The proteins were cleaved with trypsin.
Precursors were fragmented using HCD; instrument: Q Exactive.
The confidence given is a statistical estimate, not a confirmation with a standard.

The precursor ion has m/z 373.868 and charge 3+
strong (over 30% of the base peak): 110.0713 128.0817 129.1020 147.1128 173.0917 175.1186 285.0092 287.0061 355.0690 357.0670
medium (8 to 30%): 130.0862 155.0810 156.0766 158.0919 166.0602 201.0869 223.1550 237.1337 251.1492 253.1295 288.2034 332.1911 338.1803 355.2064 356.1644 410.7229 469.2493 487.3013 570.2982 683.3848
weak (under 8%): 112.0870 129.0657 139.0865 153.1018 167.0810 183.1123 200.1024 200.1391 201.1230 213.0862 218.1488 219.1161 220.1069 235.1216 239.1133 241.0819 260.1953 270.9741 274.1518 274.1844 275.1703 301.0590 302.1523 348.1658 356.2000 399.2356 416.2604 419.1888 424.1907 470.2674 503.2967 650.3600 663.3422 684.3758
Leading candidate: AEVHITHGGAK
How sure: 0.99
Theoretical neutral mass: 1118.5833 Da
Share of listed intensity explained: 31%
Fragment annotation: 147.1128 (y(1)), 218.1488 (y(2)), 275.1703 (y(3)), 332.1911 (y(4)), 469.2493 (y(5)), 570.2982 (y(6)), 683.3848 (y(7)), 410.7229 (y(8)^2+), 274.1518 (y(8)^3+), 201.0869 (b(2)), 129.1020 (y(1)-18), 130.0862 (y(1)-17), 200.1391 (y(2)-18), 201.1230 (y(2)-17), 173.0917 (a(2)), 110.0713 (imm H)